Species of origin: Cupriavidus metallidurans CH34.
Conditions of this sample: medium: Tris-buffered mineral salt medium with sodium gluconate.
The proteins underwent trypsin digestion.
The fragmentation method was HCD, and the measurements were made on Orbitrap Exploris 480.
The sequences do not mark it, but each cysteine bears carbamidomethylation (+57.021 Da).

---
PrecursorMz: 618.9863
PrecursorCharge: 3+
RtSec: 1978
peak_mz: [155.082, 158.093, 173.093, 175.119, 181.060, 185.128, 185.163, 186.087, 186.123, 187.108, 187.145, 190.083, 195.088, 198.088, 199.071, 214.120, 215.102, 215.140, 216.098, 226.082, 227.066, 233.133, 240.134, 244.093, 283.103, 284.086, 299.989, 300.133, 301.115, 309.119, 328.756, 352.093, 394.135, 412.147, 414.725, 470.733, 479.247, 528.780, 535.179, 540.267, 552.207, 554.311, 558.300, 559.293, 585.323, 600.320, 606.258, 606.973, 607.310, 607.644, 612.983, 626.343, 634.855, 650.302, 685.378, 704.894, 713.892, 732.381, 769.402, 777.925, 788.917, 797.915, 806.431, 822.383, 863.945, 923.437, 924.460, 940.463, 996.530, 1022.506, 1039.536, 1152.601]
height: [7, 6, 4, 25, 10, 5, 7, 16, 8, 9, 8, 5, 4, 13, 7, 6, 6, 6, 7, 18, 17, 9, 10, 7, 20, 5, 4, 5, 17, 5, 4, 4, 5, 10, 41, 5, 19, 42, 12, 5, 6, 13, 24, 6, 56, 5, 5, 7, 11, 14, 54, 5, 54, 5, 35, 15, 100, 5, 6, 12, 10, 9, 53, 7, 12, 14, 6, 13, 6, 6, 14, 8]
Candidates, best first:
#1 QDGQGTVIVENRPGASAR | confident, 99%
Mods: none | Molecular formula: C75H127N27O28 | Precursor mass error: +1.4 ppm | Intensity explained: 70% | Cleavages seen: 12 of 17 | Protein: Extra-cytoplasmic Solute Receptor (bug, Q1LMH8) | Location: 61-78 | Taxon: Cupriavidus metallidurans | Observed mass: 1853.937 Da
Fragment ions: y14++ (713.892), y11++ (585.323), y12++ (634.855), prec-H2O+++ (612.983), y16++ (806.431), y10++ (528.780), y8++ (414.725), y13++ (685.378), y1 (175.119), y6 (558.300), b3-H2O (283.103), y9++ (479.247), b2-H2O (226.082), b2-NH3 (227.066), b3 (301.115), int GQ (186.087), y10-NH3 (1039.536), y9-NH3 (940.463), y17++ (863.945), y15++ (777.925), b4-NH3 (412.147), y16-NH3++ (797.915), y11-NH3 (1152.601), int PG (155.082), b2 (244.093), a2 (216.098), y1-NH3 (158.093), y15-NH3++ (769.402), y12-NH3++ (626.343), y9-NH3++ (470.733), b3-NH3 (284.086)